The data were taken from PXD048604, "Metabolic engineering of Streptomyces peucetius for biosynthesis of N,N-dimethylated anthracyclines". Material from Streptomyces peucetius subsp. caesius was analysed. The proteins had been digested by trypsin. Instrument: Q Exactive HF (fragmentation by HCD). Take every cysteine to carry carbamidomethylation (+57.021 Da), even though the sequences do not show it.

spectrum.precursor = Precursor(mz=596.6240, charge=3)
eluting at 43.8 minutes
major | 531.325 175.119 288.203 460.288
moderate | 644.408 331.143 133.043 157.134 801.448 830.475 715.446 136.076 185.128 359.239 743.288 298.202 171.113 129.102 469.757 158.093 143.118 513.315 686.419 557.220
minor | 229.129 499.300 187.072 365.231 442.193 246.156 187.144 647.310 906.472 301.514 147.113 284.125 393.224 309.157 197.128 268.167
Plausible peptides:
1. VACPTQDDADALATIAR: 0.99
Modifications: only the fixed ones
Elemental formula: C73H122N22O28S
Monoisotopic mass: 1786.8520 Da
Precursor error: -1.0 ppm
Share of listed intensity explained: 65%
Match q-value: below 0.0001
From protein: 4-hydroxy-3-methylbut-2-en-1-yl diphosphate synthase (flavodoxin) (ispG, A0ABY6IEX4)
Order not fixed by the main ion series: V1-A2, P4-A9
Interpreted peaks: Imm-C(cam) 133.04, a_2 143.12, AL-CO internal 157.13, y_1-NH3 158.09, b_2 171.11, y_1 175.12, AL internal 185.13, DA internal 187.07, y_2-NH3 229.13, y_2 246.16, b_3 331.14, y_3 359.24, PTQD internal 442.19, y_4 460.29, y_5-H2O 513.32, y_5 531.33, PTQDD internal 557.22, y_6 644.41, y_7 715.45, y_8 830.48